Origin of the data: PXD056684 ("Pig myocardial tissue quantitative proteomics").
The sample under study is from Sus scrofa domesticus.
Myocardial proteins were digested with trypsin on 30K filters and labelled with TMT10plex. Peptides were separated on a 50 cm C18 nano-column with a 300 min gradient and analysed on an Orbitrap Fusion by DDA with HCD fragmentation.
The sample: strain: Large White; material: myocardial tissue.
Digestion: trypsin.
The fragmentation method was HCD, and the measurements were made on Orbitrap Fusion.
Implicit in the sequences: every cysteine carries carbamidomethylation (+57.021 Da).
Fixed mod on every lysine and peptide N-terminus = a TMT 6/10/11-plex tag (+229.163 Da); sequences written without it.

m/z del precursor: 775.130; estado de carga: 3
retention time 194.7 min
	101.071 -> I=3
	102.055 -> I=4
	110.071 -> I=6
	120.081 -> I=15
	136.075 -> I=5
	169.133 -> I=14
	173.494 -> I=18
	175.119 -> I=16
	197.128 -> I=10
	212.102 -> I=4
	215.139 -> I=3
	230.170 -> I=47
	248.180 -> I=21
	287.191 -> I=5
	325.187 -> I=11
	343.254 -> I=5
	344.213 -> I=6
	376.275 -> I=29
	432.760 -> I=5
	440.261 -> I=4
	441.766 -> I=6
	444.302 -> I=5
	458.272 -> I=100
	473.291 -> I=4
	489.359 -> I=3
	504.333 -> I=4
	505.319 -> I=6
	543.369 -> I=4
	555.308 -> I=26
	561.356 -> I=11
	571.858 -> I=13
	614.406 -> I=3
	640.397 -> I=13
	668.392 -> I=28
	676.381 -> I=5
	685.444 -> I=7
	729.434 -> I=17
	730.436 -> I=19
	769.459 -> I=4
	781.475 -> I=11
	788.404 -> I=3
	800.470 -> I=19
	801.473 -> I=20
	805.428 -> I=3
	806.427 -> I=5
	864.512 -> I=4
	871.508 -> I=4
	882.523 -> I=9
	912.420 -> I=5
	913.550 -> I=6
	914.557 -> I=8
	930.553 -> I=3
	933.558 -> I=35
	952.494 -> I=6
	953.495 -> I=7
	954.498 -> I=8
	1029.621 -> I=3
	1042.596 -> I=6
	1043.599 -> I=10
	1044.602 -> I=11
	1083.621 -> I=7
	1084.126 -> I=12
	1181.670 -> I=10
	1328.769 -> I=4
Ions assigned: [(175.119, "y1"), (458.272, "y4"), (930.553, "y6"), (1029.621, "y7"), (571.858, "y8 2+"), (1328.769, "y10"), (287.191, "b1"), (344.213, "b2"), (555.308, "b4"), (668.392, "b5"), (781.475, "b6"), (882.523, "b7"), (1181.670, "b10"), (933.558, "b14 2+"), (440.261, "y4-H2O"), (864.512, "b7-H2O"), (640.397, "a5"), (769.459, "p-NH3 3+"), (325.187, "int PNI"), (685.444, "int DIVK"), (230.170, "tag ion")]
First choice: GGPNIITLADIVKDPVSR
Assignment confidence: confident
Mods: only the fixed ones; Theoretical neutral mass: 2322.3677 Da; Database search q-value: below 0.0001; Protein match: Casein kinase II subunit alpha (CSNK2A1, A0A5G2R4G4); Residues: 90-107; Order taken from the database: P3-N4, A9-D10, K13-D14, P15-S17